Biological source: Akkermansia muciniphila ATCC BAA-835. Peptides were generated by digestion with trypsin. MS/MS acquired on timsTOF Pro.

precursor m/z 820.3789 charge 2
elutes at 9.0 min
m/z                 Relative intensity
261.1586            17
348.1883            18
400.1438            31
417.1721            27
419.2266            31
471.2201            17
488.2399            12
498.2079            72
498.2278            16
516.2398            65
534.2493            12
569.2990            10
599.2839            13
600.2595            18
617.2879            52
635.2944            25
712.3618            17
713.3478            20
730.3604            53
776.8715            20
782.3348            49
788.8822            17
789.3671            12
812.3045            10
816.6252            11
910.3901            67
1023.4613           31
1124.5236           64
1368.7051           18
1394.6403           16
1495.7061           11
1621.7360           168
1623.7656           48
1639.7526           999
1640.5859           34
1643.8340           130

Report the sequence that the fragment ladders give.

Precursor neutral mass is 1638.743 Da (m/z 820.3789, charge state 2+).

y ladder, starting at 19.018 for water plus a proton, read from the C-terminus:
y2 261.1586: +242.1408 = tentatively E + L/I, or K + N, order unknown
y3 348.1883: +87.0297 = S
y4 419.2266: +71.0383 = A
y5 534.2493: +115.0227 = D
y6 635.2944: +101.0451 = T
y7 782.3348: +147.0404 = M(+15.99)
y8 910.3901: +128.0553 = Q
y9 1023.4613: +113.0712 = L/I
y10 1124.5236: +101.0623 = T
y ion 1394.6403: +270.1167 = a gap, not read here
y ion 1495.7061: +101.0658 = T
Remaining mass between the last y ion and MH+: 144.04 = tentatively G + S, order unknown

We read the b series from the N-terminus, starting from a proton (1.007):
b ion 417.1721: +416.1648 = a gap, not read here
b ion 516.2398: +99.0677 = V
b ion 617.2879: +101.0481 = T
b ion 730.3604: +113.0725 = L/I

Between the cleavages of b 417.1721 and y 1394.6403, by the precursor mass: 171.05 = tentatively G + N, order unknown

These steps get as far as <gap 144.04>T<gap 171.05>VTLQM[+15.9949]TDAS<gap 242.1408>, leaving the gaps open. I and L are not distinguished.

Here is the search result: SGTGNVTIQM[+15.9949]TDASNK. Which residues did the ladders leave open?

The gap of 144.04 is SG, calculated 144.053.
The gap of 171.05 is GN, calculated 171.064.
The gap of 242.1408 is NK, calculated 242.138.
Whole peptide: calculated 1638.752 Da, measured 1638.743.

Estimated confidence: confident, 99%
Identified fragments:
  261.1586 y2
  348.1883 y3
  400.1438 b5-NH3
  417.1721 b5
  419.2266 y4
  498.2278 b6-H2O
  516.2398 b6
  534.2493 y5
  599.2839 b7-H2O
  600.2595 b7-NH3
  617.2879 b7
  635.2944 y6
  712.3618 b8-H2O
  713.3478 b8-NH3
  730.3604 b8
  776.8715 y15^2
  782.3348 y7
  910.3901 y8
  1023.4613 y9
  1124.5236 y10
  1394.6403 y13
  1495.7061 y14
  1639.7526 precursor